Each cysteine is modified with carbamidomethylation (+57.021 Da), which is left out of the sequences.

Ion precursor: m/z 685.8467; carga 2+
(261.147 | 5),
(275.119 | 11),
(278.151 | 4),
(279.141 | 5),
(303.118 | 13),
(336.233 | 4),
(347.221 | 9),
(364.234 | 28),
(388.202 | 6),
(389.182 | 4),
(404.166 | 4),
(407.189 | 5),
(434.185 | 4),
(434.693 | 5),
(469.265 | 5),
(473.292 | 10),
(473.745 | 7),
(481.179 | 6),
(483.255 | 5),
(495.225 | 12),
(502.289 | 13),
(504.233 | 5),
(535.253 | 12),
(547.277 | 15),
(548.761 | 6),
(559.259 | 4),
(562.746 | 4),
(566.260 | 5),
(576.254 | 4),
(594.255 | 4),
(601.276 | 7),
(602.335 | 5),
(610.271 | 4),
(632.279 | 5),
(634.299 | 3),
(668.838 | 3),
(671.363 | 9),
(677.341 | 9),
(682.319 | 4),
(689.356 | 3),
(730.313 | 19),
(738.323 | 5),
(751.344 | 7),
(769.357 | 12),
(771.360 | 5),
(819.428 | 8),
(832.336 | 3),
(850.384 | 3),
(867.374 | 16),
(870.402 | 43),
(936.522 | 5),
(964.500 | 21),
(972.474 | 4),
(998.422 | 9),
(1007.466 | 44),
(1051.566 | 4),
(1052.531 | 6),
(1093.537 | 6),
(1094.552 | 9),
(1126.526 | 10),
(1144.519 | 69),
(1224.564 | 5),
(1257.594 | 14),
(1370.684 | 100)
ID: IIHHTSFQEMK
Probability correct: 99%
Mods: none
Elemental formula: C61H95N17O17S
Calculated monoisotopic mass: 1369.6813 Da
Precursor error: -1.8 ppm
Explained intensity: 64%
Bonds covered: 10 of 10
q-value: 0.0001
Protein: Sulfotransferase 1E1 (SULT1E1, P49888)
Residues whose order the peaks leave open: none
Annotation: y(2) at 278.151 | y(3) at 407.189 | y(4) at 535.253 | y(5) at 682.319 | y(6) at 769.357 | y(7) at 870.402 | y(8) at 1007.466 | y(8)^2 at 504.233 | y(9) at 1144.519 | y(10) at 1257.594 | b(3) at 364.234 | b(5) at 602.335 | b(8) at 964.500 | b(9) at 1093.537 | b(9)^2 at 547.277 | b(10) at 1224.564 | y(3)-H2O at 389.182 | y(6)-H2O at 751.344 | y(8)-H2O^2 at 495.225 | y(9)-H2O at 1126.526 | b(6)-H2O at 671.363 | b(8)-H2O^2 at 473.745 | precursor-NH3^2 at 677.341 | precursor at 1370.684

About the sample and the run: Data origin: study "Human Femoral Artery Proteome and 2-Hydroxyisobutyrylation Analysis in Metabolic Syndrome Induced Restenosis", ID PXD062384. The specimen is from Homo sapiens. Proteins were proteolysed with trypsin. Spectra from timsTOF Pro. Multiply charged fragments may be listed at their singly charged m/z, since the data were charge-deconvoluted.